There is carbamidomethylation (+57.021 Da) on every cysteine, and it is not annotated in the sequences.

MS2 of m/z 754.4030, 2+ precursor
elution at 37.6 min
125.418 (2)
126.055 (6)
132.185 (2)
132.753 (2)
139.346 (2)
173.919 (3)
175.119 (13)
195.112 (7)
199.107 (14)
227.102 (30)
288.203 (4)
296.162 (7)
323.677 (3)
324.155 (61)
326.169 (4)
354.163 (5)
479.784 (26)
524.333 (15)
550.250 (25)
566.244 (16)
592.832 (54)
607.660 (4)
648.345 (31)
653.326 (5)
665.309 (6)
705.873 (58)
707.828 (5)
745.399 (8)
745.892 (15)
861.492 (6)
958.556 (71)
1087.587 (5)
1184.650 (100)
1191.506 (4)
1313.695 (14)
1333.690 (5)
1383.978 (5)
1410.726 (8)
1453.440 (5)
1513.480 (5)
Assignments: 175.119: y1 +R, 288.203: y2 +L, 524.333: y4 +HV, 958.556: y8, 479.784: y8++, 1184.650: y10 +PE, 592.832: y10++, 1313.695: y11 +E, 705.873: y12++ +P, 195.112: b2 +PP, 324.155: b3 +E, 550.250: b5 +PE, 1333.690: b12, 648.345: y11-H2O++, 296.162: a3, 745.399: parent-H2O++, 745.892: parent-NH3++, 199.107: internal PE-CO, 227.102: internal PE
Candidates:
* PPEPEPSHIHVLR (very strong, 99%)
Modifications: none; Molecular formula: C68H106N20O19; Calculated mass: 1506.7943 Da; Precursor mass error: -1.9 ppm; Share of listed intensity explained: 84%; Organism: Homo sapiens; Observed mass: 1506.791 Da

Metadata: This sample is of Homo sapiens origin. Fragmentation type: HCD.